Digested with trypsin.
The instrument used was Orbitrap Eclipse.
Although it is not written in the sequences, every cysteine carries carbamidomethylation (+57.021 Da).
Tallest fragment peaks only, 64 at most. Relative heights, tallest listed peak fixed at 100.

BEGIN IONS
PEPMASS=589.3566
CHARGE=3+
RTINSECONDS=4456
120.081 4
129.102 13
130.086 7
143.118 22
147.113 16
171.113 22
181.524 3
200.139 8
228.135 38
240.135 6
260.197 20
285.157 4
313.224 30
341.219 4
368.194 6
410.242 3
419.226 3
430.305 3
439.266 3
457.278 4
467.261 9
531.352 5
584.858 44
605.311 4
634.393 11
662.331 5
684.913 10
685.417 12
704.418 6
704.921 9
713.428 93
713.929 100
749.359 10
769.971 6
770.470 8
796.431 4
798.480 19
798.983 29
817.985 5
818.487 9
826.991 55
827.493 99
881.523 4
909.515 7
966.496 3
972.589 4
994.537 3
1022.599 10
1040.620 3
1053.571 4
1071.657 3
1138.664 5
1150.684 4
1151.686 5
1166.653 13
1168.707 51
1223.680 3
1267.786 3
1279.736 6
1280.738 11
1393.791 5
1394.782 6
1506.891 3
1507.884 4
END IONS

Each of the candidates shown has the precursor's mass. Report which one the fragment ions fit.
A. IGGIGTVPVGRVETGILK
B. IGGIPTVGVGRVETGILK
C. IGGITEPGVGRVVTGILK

The answer is IGGIGTVPVGRVETGILK, option A.

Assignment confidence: 0.99
Interpreted peaks:
147.113  y1+
260.197  y2+
430.305  y4+
531.352  y5+
972.589  y9+
1071.657  y10+
1168.707  y11+
584.858  y11++
1267.786  y12+
634.393  y12++
684.913  y13++
713.428  y14++
769.971  y15++
798.480  y16++
826.991  y17++
171.113  b2+
228.135  b3+
341.219  b4+
1393.791  b15+
129.102  y1-H2O+
130.086  y1-NH3+
1151.686  y11-NH3+
704.418  y14-H2O++
704.921  y14-NH3++
817.985  y17-H2O++
818.487  y17-NH3++
143.118  a2+
200.139  a3+
313.224  a4+
285.157  internal GGIG
685.417  y13++ M+1
713.929  y14++ M+1
770.470  y15++ M+1
798.983  y16++ M+1
827.493  y17++ M+1